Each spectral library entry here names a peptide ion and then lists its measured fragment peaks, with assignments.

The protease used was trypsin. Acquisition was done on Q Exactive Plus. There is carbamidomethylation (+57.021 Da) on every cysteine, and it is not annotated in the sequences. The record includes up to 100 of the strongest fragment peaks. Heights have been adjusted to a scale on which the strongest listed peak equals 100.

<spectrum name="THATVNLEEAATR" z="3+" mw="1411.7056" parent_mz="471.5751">
<Mz>110.072 120.080 122.071 136.076 143.866 150.066 157.096 166.097 175.118 194.092 205.100 221.103 239.113 241.640 243.135 249.098 267.109 276.166 278.118 281.106 283.144 307.122 308.158 310.151 312.119 346.689 347.203 411.199 418.239 453.237 492.257 510.270 529.273 547.283 618.323 624.310 640.304 642.325 658.314 676.326 737.396 768.406 904.236 1045.249</Mz>
<height>54 23 6 41 5 10 27 26 33 20 8 44 26 8 6 7 11 12 7 20 12 6 6 20 9 8 34 32 54 11 22 8 7 100 10 58 10 8 11 42 20 67 7 7</height>
<ion>"H immonium" "" "" "" "" "" "" "" "y1" "" "" "b2-H2O" "b2" "" "int LE" "" "" "y2" "" "" "" "" "" "b3" "" "" "y3" "b4" "y4" "" "b5-H2O" "b5" "y5-H2O" "y5" "" "b6" "" "" "y6-H2O" "y6" "b7" "" "" ""</ion>
</spectrum>
Assignment confidence: secure

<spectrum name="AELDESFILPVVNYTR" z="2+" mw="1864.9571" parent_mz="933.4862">
<Mz>120.081 173.092 175.119 197.127 201.087 229.118 235.107 245.077 314.100 314.172 358.160 417.174 429.199 461.166 530.259 553.275 558.245 592.262 645.285 652.337 705.341 774.330 848.463 961.546 1074.630 1221.696 1308.733 1437.782 1552.782 1553.782</Mz>
<height>2 9 4 2 24 7 2 4 3 4 3 3 4 3 4 7 7 2 7 4 3 2 100 53 34 15 15 4 3 4</height>
<ion>"F immonium" "a2" "y1" "int PV" "b2" "int LD" "int SF" "int DE" "" "b3" "int ELD" "" "b4" "" "" "y4" "b5" "" "b6" "y5" "" "b7-H2O" "y7" "y8" "y9" "y10" "y11" "y12" "y13" "y13 isotope"</ion>
</spectrum>
Assignment confidence: secure

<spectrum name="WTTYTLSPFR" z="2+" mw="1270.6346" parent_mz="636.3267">
<Mz>130.065 132.080 136.075 159.092 170.060 170.095 175.119 215.118 237.122 242.128 248.084 253.097 260.140 265.116 270.124 271.107 288.134 371.172 402.216 419.239 483.756 506.274 564.233 619.358 720.404 742.392 826.338 883.468 984.517 1085.552 1086.571</Mz>
<height>46 11 10 100 9 7 11 6 7 21 5 9 23 5 11 23 10 19 11 42 17 56 7 39 66 7 6 51 95 35 20</height>
<ion>"" "" "Y immonium" "W immonium" "" "" "y1" "" "" "" "" "" "a2" "" "b2-H2O" "" "b2" "b3-H2O" "y3-NH3" "y3" "y8-H2O++" "y4" "" "y5" "y6" "" "" "y7" "y8" "y9" ""</ion>
</spectrum>
Assignment confidence: secure

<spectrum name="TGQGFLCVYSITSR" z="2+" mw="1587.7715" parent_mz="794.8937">
<Mz>120.081 131.081 147.112 159.076 175.118 176.102 185.056 186.087 205.098 243.109 262.152 287.135 288.135 333.158 344.154 345.155 363.197 389.136 389.182 445.222 446.204 456.189 463.230 473.214 474.201 476.281 491.230 519.669 559.289 563.314 569.274 586.303 706.857 707.356 726.377 825.450 985.475 1098.560 1098.778 1245.622 1302.662 1303.649</Mz>
<height>5 7 5 20 6 16 3 7 6 4 8 15 4 7 4 7 28 4 12 5 7 8 6 6 5 6 5 4 5 38 4 5 7 7 55 37 100 79 5 21 50 32</height>
<ion>"F immonium" "a2" "" "b2" "y1" "" "" "int GQ" "int GF" "int GQG" "y2" "b3" "" "int QGF" "b4" "" "y3" "" "" "" "" "" "a5" "b5-H2O" "b5-NH3" "y4" "b5" "" "" "y5" "" "b6-H2O" "y12-H2O++" "y12-NH3++" "y6" "y7" "y8" "y9" "" "y10" "y11" ""</ion>
</spectrum>
Assignment confidence: secure